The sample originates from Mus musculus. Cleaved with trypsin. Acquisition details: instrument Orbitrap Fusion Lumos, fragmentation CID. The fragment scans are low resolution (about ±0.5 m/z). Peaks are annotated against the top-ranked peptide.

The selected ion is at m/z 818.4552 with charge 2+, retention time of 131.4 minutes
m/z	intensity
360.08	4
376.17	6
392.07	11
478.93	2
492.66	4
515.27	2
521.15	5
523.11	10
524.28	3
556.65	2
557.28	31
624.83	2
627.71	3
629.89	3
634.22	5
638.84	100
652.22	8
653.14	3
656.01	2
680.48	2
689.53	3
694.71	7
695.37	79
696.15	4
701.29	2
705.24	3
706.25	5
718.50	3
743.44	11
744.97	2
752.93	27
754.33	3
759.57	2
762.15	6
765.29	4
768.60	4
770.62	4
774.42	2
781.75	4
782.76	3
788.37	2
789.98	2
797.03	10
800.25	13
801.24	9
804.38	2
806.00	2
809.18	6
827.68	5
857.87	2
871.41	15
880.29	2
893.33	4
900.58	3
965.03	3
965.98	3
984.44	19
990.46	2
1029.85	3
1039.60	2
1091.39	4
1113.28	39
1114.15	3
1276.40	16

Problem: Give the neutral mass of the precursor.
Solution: M = (m/z − 1.00728) × 2 = 1634.896 Da.

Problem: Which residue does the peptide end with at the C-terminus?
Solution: It is leucine or isoleucine (L/I).

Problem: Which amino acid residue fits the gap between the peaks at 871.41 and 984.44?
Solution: The interval measures 113.03 and matches leucine or isoleucine (L/I), residue mass 113.08.

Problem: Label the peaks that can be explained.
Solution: 984.44 -> b7, 1276.40 -> b9, 871.41 -> b6, 743.44 -> b5, 523.11 -> y4, 652.22 -> y5, 634.22 -> y5-H2O, 765.29 -> y6, 360.08 -> y3, 893.33 -> y7, 653.14 -> y5 M+1, 524.28 -> y4 M+1, 515.27 -> b3

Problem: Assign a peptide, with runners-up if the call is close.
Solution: (+229.16)-TLADLQLEYLDL (prob. 99%)

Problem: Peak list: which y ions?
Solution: y3, y4, y5, y6 and y7.